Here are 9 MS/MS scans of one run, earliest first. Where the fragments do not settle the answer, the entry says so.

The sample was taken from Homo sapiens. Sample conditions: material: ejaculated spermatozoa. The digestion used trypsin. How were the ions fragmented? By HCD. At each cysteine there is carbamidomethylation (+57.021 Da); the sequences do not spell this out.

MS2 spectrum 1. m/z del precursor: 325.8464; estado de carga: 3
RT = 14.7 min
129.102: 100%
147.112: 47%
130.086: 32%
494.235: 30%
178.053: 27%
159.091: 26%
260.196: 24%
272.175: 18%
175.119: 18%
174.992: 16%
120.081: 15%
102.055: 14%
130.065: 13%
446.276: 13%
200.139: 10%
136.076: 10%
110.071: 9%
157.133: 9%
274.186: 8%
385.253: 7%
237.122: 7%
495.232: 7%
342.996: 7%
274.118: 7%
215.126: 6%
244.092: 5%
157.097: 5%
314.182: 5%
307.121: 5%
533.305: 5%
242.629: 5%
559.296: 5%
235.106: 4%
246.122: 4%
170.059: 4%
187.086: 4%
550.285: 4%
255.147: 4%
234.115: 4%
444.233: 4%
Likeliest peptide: AKNESWIK
Posterior probability: 99%
Calculated monoisotopic mass: 974.5185 Da; From protein: Uncharacterized protein C10orf62 (C10orf62, Q5T681); Organism: Homo sapiens
Marked peaks:
129.102: 100% (y1-H2O)
147.112: 47% (y1)
130.086: 32% (y1-NH3)
494.235: 30% (none)
178.053: 27% (none)
159.091: 26% (imm(W))
260.196: 24% (y2)
272.175: 18% (none)
175.119: 18% (none)
174.992: 16% (none)
120.081: 15% (none)
102.055: 14% (imm(E))
130.065: 13% (none)
446.276: 13% (y3)
200.139: 10% (b2)
136.076: 10% (none)
110.071: 9% (none)
157.133: 9% (none)
274.186: 8% (none)
385.253: 7% (none)
237.122: 7% (none)
495.232: 7% (none)
342.996: 7% (none)
274.118: 7% (none)
215.126: 6% (y3-NH3^2)
244.092: 5% (none)
157.097: 5% (none)
314.182: 5% (b3)
307.121: 5% (none)
533.305: 5% (y4)
242.629: 5% (none)
559.296: 5% (none)
235.106: 4% (none)
246.122: 4% (none)
170.059: 4% (none)
187.086: 4% (none)
550.285: 4% (none)
255.147: 4% (none)
234.115: 4% (none)
444.233: 4% (y7-NH3^2)

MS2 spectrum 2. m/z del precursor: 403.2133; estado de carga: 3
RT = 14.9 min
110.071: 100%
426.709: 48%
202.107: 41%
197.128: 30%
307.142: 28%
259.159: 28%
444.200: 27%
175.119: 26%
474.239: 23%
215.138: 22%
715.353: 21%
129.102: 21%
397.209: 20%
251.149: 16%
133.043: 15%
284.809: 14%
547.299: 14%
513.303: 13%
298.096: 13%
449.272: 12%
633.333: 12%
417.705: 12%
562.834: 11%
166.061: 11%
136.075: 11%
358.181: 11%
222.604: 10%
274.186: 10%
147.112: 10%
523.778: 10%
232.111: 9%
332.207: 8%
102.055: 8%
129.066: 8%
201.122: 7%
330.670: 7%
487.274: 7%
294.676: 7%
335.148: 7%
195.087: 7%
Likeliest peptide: ELIHGTIHCK
Posterior probability: 99%
Calculated monoisotopic mass: 1206.6179 Da; From protein: Spermatogenesis-associated protein 4 (SPATA4, Q8NEY3); Organism: Homo sapiens
Marked peaks:
110.071: 100% (imm(H))
426.709: 48% (y7^2)
202.107: 41% (none)
197.128: 30% (none)
307.142: 28% (y2)
259.159: 28% (none)
444.200: 27% (y3)
175.119: 26% (none)
474.239: 23% (none)
215.138: 22% (a2)
715.353: 21% (y6)
129.102: 21% (y1-H2O)
397.209: 20% (prec-H2O^3)
251.149: 16% (int IH)
133.043: 15% (imm(C(cam)))
284.809: 14% (y7^3)
547.299: 14% (none)
513.303: 13% (none)
298.096: 13% (int HC)
449.272: 12% (none)
633.333: 12% (b6-H2O)
417.705: 12% (y7-H2O^2)
562.834: 11% (none)
166.061: 11% (none)
136.075: 11% (none)
358.181: 11% (y6^2)
222.604: 10% (y3^2)
274.186: 10% (none)
147.112: 10% (y1)
523.778: 10% (none)
232.111: 9% (none)
332.207: 8% (none)
102.055: 8% (a1)
129.066: 8% (none)
201.122: 7% (none)
330.670: 7% (none)
487.274: 7% (none)
294.676: 7% (none)
335.148: 7% (none)
195.087: 7% (int HG)

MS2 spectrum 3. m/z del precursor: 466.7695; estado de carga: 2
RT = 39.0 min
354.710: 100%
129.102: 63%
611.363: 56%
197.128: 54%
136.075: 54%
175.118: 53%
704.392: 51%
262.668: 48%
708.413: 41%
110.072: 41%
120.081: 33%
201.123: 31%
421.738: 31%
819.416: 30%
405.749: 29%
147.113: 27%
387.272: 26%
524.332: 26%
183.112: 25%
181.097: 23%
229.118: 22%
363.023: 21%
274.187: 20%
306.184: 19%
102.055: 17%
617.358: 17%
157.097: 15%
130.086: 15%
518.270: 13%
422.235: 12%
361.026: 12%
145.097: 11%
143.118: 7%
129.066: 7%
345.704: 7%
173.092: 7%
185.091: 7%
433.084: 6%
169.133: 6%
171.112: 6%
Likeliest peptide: (-17.03)-QIPSHIVR
Posterior probability: 99%
Calculated monoisotopic mass: 931.5240 Da; From protein: IQ domain-containing protein K (IQCK, Q8N0W5); Organism: Homo sapiens
Marked peaks:
354.710: 100% (y6^2)
129.102: 63% (none)
611.363: 56% (y5)
197.128: 54% (a2)
136.075: 54% (none)
175.118: 53% (y1)
704.392: 51% (none)
262.668: 48% (y4^2)
708.413: 41% (y6)
110.072: 41% (imm(H))
120.081: 33% (none)
201.123: 31% (none)
421.738: 31% (none)
819.416: 30% (none)
405.749: 29% (none)
147.113: 27% (none)
387.272: 26% (y3)
524.332: 26% (y4)
183.112: 25% (none)
181.097: 23% (none)
229.118: 22% (none)
363.023: 21% (none)
274.187: 20% (y2)
306.184: 19% (y5^2)
102.055: 17% (none)
617.358: 17% (none)
157.097: 15% (int PS-CO)
130.086: 15% (none)
518.270: 13% (none)
422.235: 12% (none)
361.026: 12% (none)
145.097: 11% (none)
143.118: 7% (none)
129.066: 7% (none)
345.704: 7% (y6-H2O^2)
173.092: 7% (none)
185.091: 7% (int PS)
433.084: 6% (none)
169.133: 6% (none)
171.112: 6% (none)

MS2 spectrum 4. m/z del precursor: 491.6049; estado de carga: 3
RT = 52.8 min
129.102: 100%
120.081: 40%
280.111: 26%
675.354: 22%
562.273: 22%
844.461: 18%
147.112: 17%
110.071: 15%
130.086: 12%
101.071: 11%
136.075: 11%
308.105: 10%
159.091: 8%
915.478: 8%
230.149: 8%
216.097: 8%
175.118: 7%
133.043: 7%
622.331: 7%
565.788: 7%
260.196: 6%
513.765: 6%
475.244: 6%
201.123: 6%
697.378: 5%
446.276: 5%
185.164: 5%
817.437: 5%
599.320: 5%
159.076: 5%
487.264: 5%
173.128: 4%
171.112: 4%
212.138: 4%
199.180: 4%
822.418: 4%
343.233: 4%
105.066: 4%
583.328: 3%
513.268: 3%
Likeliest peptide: TKLSQAFNHWLK
Posterior probability: 99%
Calculated monoisotopic mass: 1471.7936 Da; From protein: Geranylgeranyl pyrophosphate synthase (GGPS1, O95749); Organism: Homo sapiens
Marked peaks:
129.102: 100% (y1-H2O)
120.081: 40% (imm(F))
280.111: 26% (none)
675.354: 22% (none)
562.273: 22% (none)
844.461: 18% (none)
147.112: 17% (y1)
110.071: 15% (imm(H))
130.086: 12% (y1-NH3)
101.071: 11% (imm(Q))
136.075: 11% (none)
308.105: 10% (none)
159.091: 8% (imm(W))
915.478: 8% (y7)
230.149: 8% (b2)
216.097: 8% (none)
175.118: 7% (none)
133.043: 7% (none)
622.331: 7% (y10^2)
565.788: 7% (y9^2)
260.196: 6% (y2)
513.765: 6% (y8-NH3^2)
475.244: 6% (none)
201.123: 6% (none)
697.378: 5% (y5)
446.276: 5% (y3)
185.164: 5% (none)
817.437: 5% (none)
599.320: 5% (none)
159.076: 5% (none)
487.264: 5% (none)
173.128: 4% (none)
171.112: 4% (none)
212.138: 4% (b2-H2O)
199.180: 4% (none)
822.418: 4% (none)
343.233: 4% (b3)
105.066: 4% (none)
583.328: 3% (y4)
513.268: 3% (none)

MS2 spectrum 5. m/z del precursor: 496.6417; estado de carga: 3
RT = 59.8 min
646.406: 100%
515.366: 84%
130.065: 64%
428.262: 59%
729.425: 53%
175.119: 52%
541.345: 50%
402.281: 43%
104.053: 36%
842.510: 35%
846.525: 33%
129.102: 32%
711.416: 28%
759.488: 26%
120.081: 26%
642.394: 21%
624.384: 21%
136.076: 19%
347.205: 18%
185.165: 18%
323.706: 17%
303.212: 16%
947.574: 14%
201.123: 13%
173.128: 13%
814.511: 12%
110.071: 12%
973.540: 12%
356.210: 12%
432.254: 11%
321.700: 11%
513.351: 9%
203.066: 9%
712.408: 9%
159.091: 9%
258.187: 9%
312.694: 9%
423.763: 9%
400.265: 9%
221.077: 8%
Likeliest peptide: RASLLTSLMLVKR
Posterior probability: 99%
Calculated monoisotopic mass: 1486.9018 Da; From protein: Radial spoke head protein 9 homolog (RSPH9, Q9H1X1); Organism: Homo sapiens
Marked peaks:
646.406: 100% (y5)
515.366: 84% (y4)
130.065: 64% (none)
428.262: 59% (b4)
729.425: 53% (b7)
175.119: 52% (y1)
541.345: 50% (b5)
402.281: 43% (y3)
104.053: 36% (imm(M))
842.510: 35% (b8)
846.525: 33% (y7)
129.102: 32% (none)
711.416: 28% (b7-H2O)
759.488: 26% (y6)
120.081: 26% (none)
642.394: 21% (b6)
624.384: 21% (b6-H2O)
136.076: 19% (none)
347.205: 18% (none)
185.165: 18% (none)
323.706: 17% (y5^2)
303.212: 16% (y2)
947.574: 14% (y8)
201.123: 13% (int SL)
173.128: 13% (int SL-CO)
814.511: 12% (a8)
110.071: 12% (none)
973.540: 12% (b9)
356.210: 12% (b7-H2O^2)
432.254: 11% (none)
321.700: 11% (b6^2)
513.351: 9% (a5)
203.066: 9% (none)
712.408: 9% (none)
159.091: 9% (none)
258.187: 9% (y4^2)
312.694: 9% (b6-H2O^2)
423.763: 9% (y7^2)
400.265: 9% (a4)
221.077: 8% (none)

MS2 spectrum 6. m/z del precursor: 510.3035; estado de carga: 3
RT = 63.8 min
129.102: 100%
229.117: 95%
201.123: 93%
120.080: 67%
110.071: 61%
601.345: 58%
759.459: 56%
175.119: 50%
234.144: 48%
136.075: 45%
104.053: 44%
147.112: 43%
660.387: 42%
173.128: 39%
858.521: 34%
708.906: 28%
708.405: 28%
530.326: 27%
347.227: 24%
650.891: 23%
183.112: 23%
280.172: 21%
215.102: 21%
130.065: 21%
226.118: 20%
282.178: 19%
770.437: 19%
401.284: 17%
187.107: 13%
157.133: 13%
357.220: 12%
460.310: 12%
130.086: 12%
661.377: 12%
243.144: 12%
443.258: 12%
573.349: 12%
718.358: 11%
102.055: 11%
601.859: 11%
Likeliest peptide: IDVTNKVVAEILSK
Posterior probability: 99%
Calculated monoisotopic mass: 1527.8872 Da; From protein: Endophilin-A3 (SH3GL3, Q99963); Organism: Homo sapiens
Marked peaks:
129.102: 100% (y1-H2O)
229.117: 95% (b2)
201.123: 93% (a2)
120.080: 67% (none)
110.071: 61% (none)
601.345: 58% (none)
759.459: 56% (y7)
175.119: 50% (none)
234.144: 48% (y2)
136.075: 45% (none)
104.053: 44% (none)
147.112: 43% (y1)
660.387: 42% (y6)
173.128: 39% (none)
858.521: 34% (y8)
708.906: 28% (y13^2 iso1)
708.405: 28% (y13^2)
530.326: 27% (none)
347.227: 24% (y3)
650.891: 23% (y12^2)
183.112: 23% (none)
280.172: 21% (none)
215.102: 21% (int DV)
130.065: 21% (none)
226.118: 20% (none)
282.178: 19% (none)
770.437: 19% (b7)
401.284: 17% (none)
187.107: 13% (int DV-CO)
157.133: 13% (none)
357.220: 12% (none)
460.310: 12% (y4)
130.086: 12% (y1-NH3)
661.377: 12% (none)
243.144: 12% (int NK)
443.258: 12% (int VTNK)
573.349: 12% (none)
718.358: 11% (none)
102.055: 11% (imm(E))
601.859: 11% (none)

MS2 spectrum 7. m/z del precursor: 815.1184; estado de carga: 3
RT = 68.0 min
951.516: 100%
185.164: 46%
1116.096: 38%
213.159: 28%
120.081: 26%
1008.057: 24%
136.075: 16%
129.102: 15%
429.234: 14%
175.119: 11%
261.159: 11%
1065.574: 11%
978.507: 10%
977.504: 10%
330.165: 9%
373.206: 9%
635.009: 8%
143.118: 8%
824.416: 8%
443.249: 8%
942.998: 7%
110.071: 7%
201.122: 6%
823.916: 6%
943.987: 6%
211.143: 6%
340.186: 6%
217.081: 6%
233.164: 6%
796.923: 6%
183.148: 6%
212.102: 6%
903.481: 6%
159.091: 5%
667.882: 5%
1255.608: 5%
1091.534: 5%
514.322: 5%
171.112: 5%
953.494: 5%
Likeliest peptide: LVTDLPNVQEEIVNIHNALRR
Posterior probability: 90%
Calculated monoisotopic mass: 2442.3343 Da; From protein: Cysteine-rich secretory protein 1 (CRISP1, P54107); Organism: Homo sapiens
Marked peaks:
951.516: 100% (y16^2)
185.164: 46% (a2)
1116.096: 38% (y19^2)
213.159: 28% (b2)
120.081: 26% (none)
1008.057: 24% (y17^2)
136.075: 16% (none)
129.102: 15% (none)
429.234: 14% (b4)
175.119: 11% (y1)
261.159: 11% (none)
1065.574: 11% (y18^2)
978.507: 10% (none)
977.504: 10% (none)
330.165: 9% (int TDL)
373.206: 9% (none)
635.009: 8% (none)
143.118: 8% (none)
824.416: 8% (none)
443.249: 8% (none)
942.998: 7% (y16-NH3^2)
110.071: 7% (imm(H))
201.122: 6% (int VT)
823.916: 6% (none)
943.987: 6% (none)
211.143: 6% (int LP)
340.186: 6% (none)
217.081: 6% (int TD)
233.164: 6% (none)
796.923: 6% (none)
183.148: 6% (int LP-CO)
212.102: 6% (int PN)
903.481: 6% (none)
159.091: 5% (none)
667.882: 5% (y11^2)
1255.608: 5% (none)
1091.534: 5% (none)
514.322: 5% (none)
171.112: 5% (none)
953.494: 5% (none)

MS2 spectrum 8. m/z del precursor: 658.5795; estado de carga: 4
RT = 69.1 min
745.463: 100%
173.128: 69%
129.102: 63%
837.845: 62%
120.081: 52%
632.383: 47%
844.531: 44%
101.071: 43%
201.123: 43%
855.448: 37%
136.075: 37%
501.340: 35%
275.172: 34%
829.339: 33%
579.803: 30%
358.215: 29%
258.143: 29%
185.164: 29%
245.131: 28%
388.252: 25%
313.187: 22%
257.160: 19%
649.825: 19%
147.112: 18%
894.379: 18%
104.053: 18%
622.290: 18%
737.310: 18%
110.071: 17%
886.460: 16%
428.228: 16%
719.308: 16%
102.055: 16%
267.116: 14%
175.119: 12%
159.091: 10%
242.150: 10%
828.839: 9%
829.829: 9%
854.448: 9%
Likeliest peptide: ENQHLDSQKM(+15.99)DMSNIVLMLIQK
Posterior probability: 45%
Other possibilities: ENQHLDSQKMDM(+15.99)SNIVLMLIQK (prob. 45%)
Too few site-determining ions to place the modification firmly.
From protein: A-kinase anchor protein 4 (AKAP4, Q5JQC9); Organism: Homo sapiens
Marked peaks, assuming the first:
745.463: 100% (y6)
173.128: 69% (none)
129.102: 63% (y1-H2O)
837.845: 62% (b14^2)
120.081: 52% (none)
632.383: 47% (y5)
844.531: 44% (y7)
101.071: 43% (imm(Q))
201.123: 43% (none)
855.448: 37% (none)
136.075: 37% (none)
501.340: 35% (y4)
275.172: 34% (y2)
829.339: 33% (b14-NH3^2)
579.803: 30% (none)
358.215: 29% (int LML)
258.143: 29% (y2-NH3)
185.164: 29% (none)
245.131: 28% (int LM)
388.252: 25% (y3)
313.187: 22% (none)
257.160: 19% (y2-H2O)
649.825: 19% (none)
147.112: 18% (y1)
894.379: 18% (b15^2)
104.053: 18% (imm(M))
622.290: 18% (b5)
737.310: 18% (b6)
110.071: 17% (imm(H))
886.460: 16% (none)
428.228: 16% (none)
719.308: 16% (b6-H2O)
102.055: 16% (a1)
267.116: 14% (none)
175.119: 12% (none)
159.091: 10% (none)
242.150: 10% (int IQ)
828.839: 9% (b14-H2O^2)
829.829: 9% (none)
854.448: 9% (none)

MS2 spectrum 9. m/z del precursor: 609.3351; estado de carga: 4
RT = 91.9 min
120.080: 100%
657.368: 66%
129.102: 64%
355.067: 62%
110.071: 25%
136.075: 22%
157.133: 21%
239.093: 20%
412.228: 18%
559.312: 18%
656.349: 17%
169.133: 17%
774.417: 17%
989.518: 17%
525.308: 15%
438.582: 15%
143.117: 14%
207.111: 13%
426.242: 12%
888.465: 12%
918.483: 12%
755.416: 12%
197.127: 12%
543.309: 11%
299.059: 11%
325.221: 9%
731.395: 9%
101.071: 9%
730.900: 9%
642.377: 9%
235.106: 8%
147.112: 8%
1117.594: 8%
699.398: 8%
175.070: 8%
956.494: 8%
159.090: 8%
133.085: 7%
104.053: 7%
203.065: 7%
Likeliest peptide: DSVKIVGSTSFPVKAYVMLHQK
Posterior probability: 99%
Calculated monoisotopic mass: 2433.3090 Da; From protein: Zona pellucida-binding protein 1 (ZPBP, Q9BS86); Organism: Homo sapiens
Marked peaks:
120.080: 100% (imm(F))
657.368: 66% (y11^2)
129.102: 64% (y1-H2O)
355.067: 62% (none)
110.071: 25% (imm(H))
136.075: 22% (imm(Y))
157.133: 21% (none)
239.093: 20% (none)
412.228: 18% (y3)
559.312: 18% (y9^2)
656.349: 17% (y5)
169.133: 17% (int PV-CO)
774.417: 17% (y13^2)
989.518: 17% (y8)
525.308: 15% (y4)
438.582: 15% (y11^3)
143.117: 14% (none)
207.111: 13% (int SF-CO)
426.242: 12% (none)
888.465: 12% (none)
918.483: 12% (y7)
755.416: 12% (y6)
197.127: 12% (int PV)
543.309: 11% (b5)
299.059: 11% (none)
325.221: 9% (int PVK)
731.395: 9% (none)
101.071: 9% (imm(Q))
730.900: 9% (y12^2)
642.377: 9% (b6)
235.106: 8% (int SF)
147.112: 8% (y1)
1117.594: 8% (none)
699.398: 8% (b7)
175.070: 8% (a2)
956.494: 8% (b10-H2O)
159.090: 8% (none)
133.085: 7% (none)
104.053: 7% (imm(M))
203.065: 7% (b2)